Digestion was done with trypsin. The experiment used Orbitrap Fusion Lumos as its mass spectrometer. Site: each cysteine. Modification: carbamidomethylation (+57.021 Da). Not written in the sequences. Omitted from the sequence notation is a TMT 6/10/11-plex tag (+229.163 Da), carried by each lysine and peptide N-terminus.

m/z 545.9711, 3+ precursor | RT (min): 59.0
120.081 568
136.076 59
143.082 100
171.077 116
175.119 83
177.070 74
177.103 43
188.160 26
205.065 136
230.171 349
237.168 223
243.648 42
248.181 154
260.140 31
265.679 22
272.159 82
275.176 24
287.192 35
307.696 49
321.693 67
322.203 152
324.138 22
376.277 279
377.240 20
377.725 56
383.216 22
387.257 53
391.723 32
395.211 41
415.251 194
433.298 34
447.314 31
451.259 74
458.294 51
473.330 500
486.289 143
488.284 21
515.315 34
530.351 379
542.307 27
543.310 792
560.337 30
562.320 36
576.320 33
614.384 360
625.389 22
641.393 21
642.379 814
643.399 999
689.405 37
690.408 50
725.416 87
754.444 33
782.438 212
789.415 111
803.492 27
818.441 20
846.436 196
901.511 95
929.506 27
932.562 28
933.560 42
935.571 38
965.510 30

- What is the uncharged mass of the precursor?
  The calculation (m/z − 1.00728) × 3 returns 1634.891 Da.

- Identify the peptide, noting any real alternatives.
  - GQAGVM(+15.99)GFP(+15.99)GPK (prob. 90%)

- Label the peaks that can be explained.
  m/z 376.277: y1
m/z 473.330: y2
m/z 237.168: y2²⁺
m/z 530.351: y3
m/z 265.679: y3²⁺
m/z 643.399: y4
m/z 322.203: y4²⁺
m/z 287.192: b1
m/z 415.251: b2
m/z 486.289: b3
m/z 543.310: b4
m/z 642.379: b5
m/z 789.415: b6
m/z 846.436: b7
m/z 625.389: y4-H2O
m/z 725.416: b6-CH4SO
m/z 782.438: b7-CH4SO
m/z 929.506: b8-CH4SO
m/z 387.257: a2
m/z 458.294: a3
m/z 515.315: a4
m/z 614.384: a5
m/z 818.441: a7
m/z 143.082: internal P(+15.99)G-CO
m/z 171.077: internal P(+15.99)G
m/z 177.070: internal M(+15.99)G-CO
m/z 205.065: internal M(+15.99)G
m/z 120.081: Imm-F
m/z 230.171: intact tag

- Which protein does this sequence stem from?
  Collagen alpha-1(I) chain (Col1a1, P11087), residues 564 to 575.

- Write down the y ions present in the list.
  y1, y2, y3 and y4.

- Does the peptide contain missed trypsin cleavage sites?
  No site was missed.